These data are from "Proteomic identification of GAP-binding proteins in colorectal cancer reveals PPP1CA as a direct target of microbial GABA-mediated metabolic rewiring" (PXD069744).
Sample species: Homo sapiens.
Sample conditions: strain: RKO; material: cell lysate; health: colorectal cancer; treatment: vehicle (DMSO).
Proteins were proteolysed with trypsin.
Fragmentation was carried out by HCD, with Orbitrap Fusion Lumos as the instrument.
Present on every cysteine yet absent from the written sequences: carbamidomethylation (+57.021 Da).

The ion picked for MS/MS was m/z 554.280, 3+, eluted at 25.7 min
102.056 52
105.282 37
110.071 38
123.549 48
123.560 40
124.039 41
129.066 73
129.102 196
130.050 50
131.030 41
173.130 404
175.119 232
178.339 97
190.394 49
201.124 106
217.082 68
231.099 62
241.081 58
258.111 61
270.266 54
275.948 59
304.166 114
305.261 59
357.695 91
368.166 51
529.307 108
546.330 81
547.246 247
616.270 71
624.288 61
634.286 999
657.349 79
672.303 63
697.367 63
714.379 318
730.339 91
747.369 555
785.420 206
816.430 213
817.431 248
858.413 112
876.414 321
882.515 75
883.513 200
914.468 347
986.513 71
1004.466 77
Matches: {"KAVTEQGAELSNEER": "secure"}
Modified residues: none
Chemical formula: C67H113N21O28
Backbone bonds with an ion: 9 of 14
Source protein: 14-3-3 protein theta (YWHAQ, P27348)
Species: Homo sapiens
Measured neutral mass: 1659.818 Da
Termini: one end was not made by the enzyme
Stretches of unproven order: K1-E5, N12-E13
Identified fragments: y5 = 634.286, y6 = 747.369, int(VT-CO) = 173.130, b9 = 914.468, y7 = 876.414, b7 = 714.379, y4 = 547.246, y1 = 175.119, b8 = 785.420, y2 = 304.166, y7-H2O = 858.413, b5 = 529.307, int(VT) = 201.124, b7^2+ = 357.695, y6-NH3 = 730.339, b6 = 657.349, y9 = 1004.466, int(GA) = 129.066, y5-H2O = 616.270, b7-NH3 = 697.367, int(TE) = 231.099, int(EQ) = 258.111, imm E = 102.056